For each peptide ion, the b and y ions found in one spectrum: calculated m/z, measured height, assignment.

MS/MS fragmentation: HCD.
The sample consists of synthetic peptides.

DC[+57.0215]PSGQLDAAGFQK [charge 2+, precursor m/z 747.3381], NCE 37
mz 479.261, h 100, ann y4
mz 621.336, h 94, ann y6
mz 276.065, h 87, ann b2
mz 736.362, h 74, ann y7
mz 550.298, h 73, ann y5
mz 849.446, h 58, ann y8
mz 1121.559, h 57, ann y11
mz 1034.526, h 52, ann y10
mz 1218.611, h 46, ann y12
mz 275.171, h 40, ann y2
mz 422.240, h 32, ann y3
mz 147.113, h 27, ann y1
mz 609.809, h 20, ann y12^2+
mz 977.505, h 11, ann y9
mz 460.150, h 3, ann b4
mz 373.118, h 3, ann b3
mz 758.314, h 2, ann b7
mz 645.230, h 2, ann b6
mz 517.171, h 2, ann b5

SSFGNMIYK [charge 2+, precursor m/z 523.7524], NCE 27
mz 725.365, h 100, ann y6
mz 872.433, h 97, ann y7
mz 436.720, h 50, ann y7^2+
mz 175.071, h 35, ann b2
mz 310.176, h 23, ann y2
mz 668.344, h 14, ann y5
mz 147.113, h 14, ann y1
mz 959.466, h 8, ann y8
mz 423.260, h 7, ann y3
mz 480.236, h 7, ann y8^2+
mz 554.301, h 6, ann y4
mz 737.329, h 2, ann b7
mz 624.245, h 1, ann b6
mz 322.140, h 1, ann b3
mz 379.161, h 1, ann b4
mz 493.204, h 1, ann b5

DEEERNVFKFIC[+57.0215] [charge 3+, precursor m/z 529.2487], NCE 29
mz 179.048, h 100, ann y1
mz 671.335, h 63, ann y10^2+
mz 245.077, h 23, ann b2
mz 714.364, h 23, ann y5
mz 292.133, h 15, ann y2
mz 606.813, h 13, ann y9^2+
mz 773.306, h 13, ann b6
mz 567.296, h 10, ann y4
mz 647.807, h 9, ann b10^2+
mz 735.856, h 5, ann y11^2+

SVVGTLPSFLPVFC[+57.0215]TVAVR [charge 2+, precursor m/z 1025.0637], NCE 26
mz 1492.798, h 100, ann y13
mz 746.903, h 67, ann y13^2+
mz 1048.561, h 39, ann y9
mz 803.445, h 19, ann y14^2+
mz 932.013, h 18, ann y17^2+
mz 557.329, h 15, ann b6
mz 1308.713, h 14, ann y11
mz 1161.645, h 13, ann y10
mz 444.245, h 13, ann b5
mz 175.119, h 5, ann y1
mz 1001.567, h 5, ann b10
mz 1395.745, h 4, ann y12